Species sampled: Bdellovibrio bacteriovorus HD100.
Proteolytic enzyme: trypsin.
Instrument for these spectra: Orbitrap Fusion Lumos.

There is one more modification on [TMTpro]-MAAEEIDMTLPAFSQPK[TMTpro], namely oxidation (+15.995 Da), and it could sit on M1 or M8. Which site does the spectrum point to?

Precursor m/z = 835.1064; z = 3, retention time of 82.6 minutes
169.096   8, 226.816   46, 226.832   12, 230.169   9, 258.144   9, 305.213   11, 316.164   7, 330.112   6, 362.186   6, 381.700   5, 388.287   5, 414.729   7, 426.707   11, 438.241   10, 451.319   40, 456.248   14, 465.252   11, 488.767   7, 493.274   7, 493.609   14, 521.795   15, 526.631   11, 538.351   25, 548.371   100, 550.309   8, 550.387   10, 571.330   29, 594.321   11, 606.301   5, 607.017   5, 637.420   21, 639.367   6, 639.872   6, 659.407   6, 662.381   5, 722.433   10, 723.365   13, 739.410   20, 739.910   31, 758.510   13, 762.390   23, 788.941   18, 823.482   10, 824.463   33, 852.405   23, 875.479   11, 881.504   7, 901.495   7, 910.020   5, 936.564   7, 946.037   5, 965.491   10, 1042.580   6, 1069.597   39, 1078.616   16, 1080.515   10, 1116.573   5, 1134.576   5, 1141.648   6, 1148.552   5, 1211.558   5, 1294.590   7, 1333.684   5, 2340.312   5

The modified residue is M1: [TMTpro]-M[Oxidation]AAEEIDMTLPAFSQPK[TMTpro]. M1 accounts for b3 at 594.321, b4 at 723.365 and b5 at 852.405, which M8 cannot do.

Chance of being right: 99%
Peak identities: y2 (548.371); y1 (451.319); b5 (852.405); y7 (1078.616); b4 (723.365); b3 (594.321); tag ion (305.213); b6 (965.491); b7 (1080.515); int PAF (316.164); b6-CH4SO (901.495); b9-H2O (1294.590); y3-NH3 (659.407); b8 (1211.558)